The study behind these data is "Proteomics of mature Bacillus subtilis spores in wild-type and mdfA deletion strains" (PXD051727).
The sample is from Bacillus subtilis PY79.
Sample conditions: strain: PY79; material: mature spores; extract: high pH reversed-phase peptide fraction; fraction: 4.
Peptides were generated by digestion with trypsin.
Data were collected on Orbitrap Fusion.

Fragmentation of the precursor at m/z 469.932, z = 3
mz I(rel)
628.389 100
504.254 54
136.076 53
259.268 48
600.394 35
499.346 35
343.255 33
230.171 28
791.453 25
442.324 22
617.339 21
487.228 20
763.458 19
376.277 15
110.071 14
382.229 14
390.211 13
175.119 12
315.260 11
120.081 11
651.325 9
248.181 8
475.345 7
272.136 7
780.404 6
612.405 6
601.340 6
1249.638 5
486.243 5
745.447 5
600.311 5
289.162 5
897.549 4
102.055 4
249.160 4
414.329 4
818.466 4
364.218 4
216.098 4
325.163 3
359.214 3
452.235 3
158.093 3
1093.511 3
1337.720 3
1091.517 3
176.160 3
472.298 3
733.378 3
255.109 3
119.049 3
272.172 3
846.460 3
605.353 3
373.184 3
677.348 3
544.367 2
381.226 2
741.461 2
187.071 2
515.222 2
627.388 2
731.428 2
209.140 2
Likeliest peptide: [+229.1629]-LVGEYLNTNR
Conf.: 99%
Alternative assignments: none in contention
Mods: a TMT 6/10/11-plex tag on the N-terminus
Formula: C59[13C]4H103N16[15N]O19
Calculated monoisotopic mass: 1406.7721 Da
Protein's organism: Bacillus subtilis
Measured neutral mass: 1406.774 Da
Residues the ladder does not order: none
Assignments: 175.119: y1; 289.162: y2; 390.211: y3; 504.254: y4; 617.339: y5; 780.404: y6; 343.255: b1; 442.324: b2; 499.346: b3; 628.389: b4; 791.453: b5; 158.093: y1-NH3; 272.136: y2-NH3; 373.184: y3-NH3; 486.243: y4-H2O; 487.228: y4-NH3; 600.311: y5-NH3; 315.260: a1; 414.329: a2; 600.394: a4; 763.458: a5; 187.071: GE internal; 216.098: NT internal; 102.055: immonium E; 136.076: immonium Y; 230.171: intact tag